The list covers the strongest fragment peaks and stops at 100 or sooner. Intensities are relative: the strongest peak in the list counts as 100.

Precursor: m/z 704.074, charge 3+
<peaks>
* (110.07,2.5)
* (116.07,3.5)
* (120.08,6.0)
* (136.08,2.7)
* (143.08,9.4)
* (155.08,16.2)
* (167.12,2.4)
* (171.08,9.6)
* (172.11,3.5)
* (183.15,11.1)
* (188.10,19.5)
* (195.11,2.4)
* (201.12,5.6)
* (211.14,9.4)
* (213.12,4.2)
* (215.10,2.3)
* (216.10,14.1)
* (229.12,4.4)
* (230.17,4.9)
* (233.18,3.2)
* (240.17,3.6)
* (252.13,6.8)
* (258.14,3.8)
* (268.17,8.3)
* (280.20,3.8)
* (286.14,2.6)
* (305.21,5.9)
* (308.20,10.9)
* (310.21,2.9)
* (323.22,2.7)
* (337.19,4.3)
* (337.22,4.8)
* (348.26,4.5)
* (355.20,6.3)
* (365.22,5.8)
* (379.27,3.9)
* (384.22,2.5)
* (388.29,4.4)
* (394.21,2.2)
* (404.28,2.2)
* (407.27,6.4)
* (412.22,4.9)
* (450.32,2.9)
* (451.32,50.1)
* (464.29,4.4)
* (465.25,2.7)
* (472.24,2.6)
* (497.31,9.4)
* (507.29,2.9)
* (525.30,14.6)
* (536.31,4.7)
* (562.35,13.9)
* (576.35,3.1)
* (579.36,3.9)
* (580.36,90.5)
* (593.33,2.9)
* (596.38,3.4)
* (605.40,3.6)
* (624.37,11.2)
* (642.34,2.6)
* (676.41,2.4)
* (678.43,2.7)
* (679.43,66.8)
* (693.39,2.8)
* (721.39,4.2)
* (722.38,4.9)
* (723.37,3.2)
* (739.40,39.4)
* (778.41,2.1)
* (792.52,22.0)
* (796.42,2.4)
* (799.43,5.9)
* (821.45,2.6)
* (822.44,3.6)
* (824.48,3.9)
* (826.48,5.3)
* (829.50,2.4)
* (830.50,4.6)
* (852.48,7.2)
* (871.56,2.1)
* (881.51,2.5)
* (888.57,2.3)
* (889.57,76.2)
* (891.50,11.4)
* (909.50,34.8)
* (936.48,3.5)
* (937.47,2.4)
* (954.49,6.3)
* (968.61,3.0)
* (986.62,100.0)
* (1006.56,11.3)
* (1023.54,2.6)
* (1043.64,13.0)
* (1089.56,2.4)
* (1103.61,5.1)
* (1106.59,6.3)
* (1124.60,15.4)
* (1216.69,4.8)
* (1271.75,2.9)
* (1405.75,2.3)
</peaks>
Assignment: NTPGLSGLVDLGPPLVEK(tmtpro) - almost certain
Modifications: a TMTpro tag on K18 | Matched intensity: 68% | Cleavages seen: 10 of 17 | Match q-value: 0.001 | Observed mass: 2109.200 Da
Explained peaks: 451.32 y1, 580.36 y2, 679.43 y3, 792.52 y4, 889.57 y5, 986.62 y6, 1043.64 y7, 1271.75 y9, 216.10 b2, 954.49 b10, 1124.60 b12, 562.35 y2-H2O, 871.56 y5-H2O, 968.61 y6-H2O, 465.25 b5-H2O, 722.38 b8-H2O, 723.37 b8-NH3, 821.45 b9-H2O, 822.44 b9-NH3, 936.48 b10-H2O, 937.47 b10-NH3, 1106.59 b12-H2O, 188.10 a2, 155.08 PG internal, 167.12 PP-CO internal, 183.15 PL-CO internal, 195.11 PP internal, 201.12 LS internal, 211.14 PL internal, 215.10 VD internal, 229.12 DL internal, 252.13 GPP internal, 258.14 GLS internal, 268.17 PGL internal, 286.14 DLG internal, 308.20 PPL internal, 310.21 PLV internal, 355.20 PGLS internal, 365.22 LGPP internal, 407.27 PPLV internal, 412.22 PGLSG internal, 525.30 PGLSGL internal, 536.31 PPLVE internal, 305.21 tag ion

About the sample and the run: Sample: Rattus norvegicus. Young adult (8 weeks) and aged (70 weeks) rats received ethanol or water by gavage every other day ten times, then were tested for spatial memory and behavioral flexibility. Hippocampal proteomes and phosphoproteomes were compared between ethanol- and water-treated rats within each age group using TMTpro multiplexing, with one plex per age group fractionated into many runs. Sample conditions: material: hippocampus; time: aged (70 weeks old at start); tmt mix: ethanol gavage and water gavage rats; fraction: 1. The proteins were cleaved with trypsin. The measurements were made on Q Exactive HF.